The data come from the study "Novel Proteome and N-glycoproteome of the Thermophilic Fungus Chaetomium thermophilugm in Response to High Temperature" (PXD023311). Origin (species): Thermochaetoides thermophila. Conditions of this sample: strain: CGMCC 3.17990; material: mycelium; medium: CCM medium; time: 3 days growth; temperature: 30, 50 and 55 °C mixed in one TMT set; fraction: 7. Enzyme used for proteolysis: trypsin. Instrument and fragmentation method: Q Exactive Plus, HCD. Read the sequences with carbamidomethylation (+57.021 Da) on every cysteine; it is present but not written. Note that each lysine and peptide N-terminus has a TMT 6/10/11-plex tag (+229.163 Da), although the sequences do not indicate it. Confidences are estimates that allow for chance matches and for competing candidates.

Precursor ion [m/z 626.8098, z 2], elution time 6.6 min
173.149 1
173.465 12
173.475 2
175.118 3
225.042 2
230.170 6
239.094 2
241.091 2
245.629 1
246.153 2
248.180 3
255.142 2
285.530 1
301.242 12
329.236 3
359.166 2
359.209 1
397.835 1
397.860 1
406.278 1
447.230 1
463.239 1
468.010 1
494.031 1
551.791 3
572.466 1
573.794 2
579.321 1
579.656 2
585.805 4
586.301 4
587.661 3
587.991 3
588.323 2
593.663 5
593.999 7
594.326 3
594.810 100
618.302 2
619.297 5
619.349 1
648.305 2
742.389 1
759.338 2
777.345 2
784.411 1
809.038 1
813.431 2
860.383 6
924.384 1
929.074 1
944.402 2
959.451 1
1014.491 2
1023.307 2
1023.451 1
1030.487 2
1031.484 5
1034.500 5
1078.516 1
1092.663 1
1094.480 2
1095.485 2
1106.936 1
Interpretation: VM(ox)ENSASNR 90%
Formula: C46[13C]4H86N15[15N]O19S
Share of listed intensity explained: 56%
Bonds covered: 5 of 8
From protein: Putative GTPase-activating protein (CTHT_0014700, G0S1T0)
Species: Chaetomium thermophilum
Neutral mass: 1251.605 Da
Order not fixed by the main ion series: N4-S5, A6-N8
Annotation:
173.149 1 ?
173.465 12 ?
173.475 2 ?
175.118 3 y1
225.042 2 ?
230.170 6 whole tag
239.094 2 ?
241.091 2 ?
245.629 1 ?
246.153 2 ?
248.180 3 ?
255.142 2 ?
285.530 1 ?
301.242 12 a1
329.236 3 b1
359.166 2 y3-NH3
359.209 1 ?
397.835 1 ?
397.860 1 ?
406.278 1 ?
447.230 1 y4
463.239 1 ?
468.010 1 ?
494.031 1 ?
551.791 3 ?
572.466 1 ?
573.794 2 ?
579.321 1 ?
579.656 2 ?
585.805 4 ?
586.301 4 ?
587.661 3 ?
587.991 3 ?
588.323 2 ?
593.663 5 ?
593.999 7 ?
594.326 3 ?
594.810 100 parent-CH4SO²⁺
618.302 2 parent-NH3²⁺
619.297 5 ?
619.349 1 ?
648.305 2 y6
742.389 1 b5-CH4SO
759.338 2 y7-H2O
777.345 2 y7
784.411 1 ?
809.038 1 ?
813.431 2 b6-CH4SO
860.383 6 y8-CH4SO
924.384 1 y8
929.074 1 ?
944.402 2 ?
959.451 1 ?
1014.491 2 ?
1023.307 2 ?
1023.451 1 ?
1030.487 2 ?
1031.484 5 ?
1034.500 5 ?
1078.516 1 b8
1092.663 1 ?
1094.480 2 ?
1095.485 2 ?
1106.936 1 ?